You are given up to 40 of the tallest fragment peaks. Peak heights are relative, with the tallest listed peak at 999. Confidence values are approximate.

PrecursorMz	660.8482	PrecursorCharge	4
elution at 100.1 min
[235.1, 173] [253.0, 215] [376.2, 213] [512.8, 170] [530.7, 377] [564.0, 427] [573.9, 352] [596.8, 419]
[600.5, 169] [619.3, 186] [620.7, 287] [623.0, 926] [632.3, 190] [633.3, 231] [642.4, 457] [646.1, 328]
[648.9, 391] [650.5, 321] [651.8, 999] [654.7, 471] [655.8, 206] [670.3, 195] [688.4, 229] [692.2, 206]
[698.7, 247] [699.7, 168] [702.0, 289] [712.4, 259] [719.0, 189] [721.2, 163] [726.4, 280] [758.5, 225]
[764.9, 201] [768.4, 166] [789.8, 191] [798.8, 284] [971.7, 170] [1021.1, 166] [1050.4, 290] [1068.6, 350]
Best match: (tmt)-DNPLVNYTHLPTTVMDHSK(tmt)
Estimated probability: 90%
Formula: C111[13C]8H188N28[15N]2O35S
Calculated mass: 2639.3783 Da
Error: -5.5 ppm
Cleavages seen: 6 of 18
From protein: Sulfotransferase 1B1 (SULT1B1, O43704)
Position in protein: 235-253
Observed mass: 2639.364 Da
Fragment assignments:
376.2 → y(1)
600.5 → y(3)
623.0 → y(9)++
642.4 → b(9)++
670.3 → y(10)-H2O++
698.7 → b(10)++
768.4 → b(5)
798.8 → y(12)++
1021.1 → b(16)++

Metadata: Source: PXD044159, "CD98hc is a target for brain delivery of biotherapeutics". The material is from Homo sapiens. For digestion, trypsin was used. How were the spectra acquired? On Orbitrap Fusion, using CID. Low-resolution MS/MS; allow 0.5 m/z on fragment masses.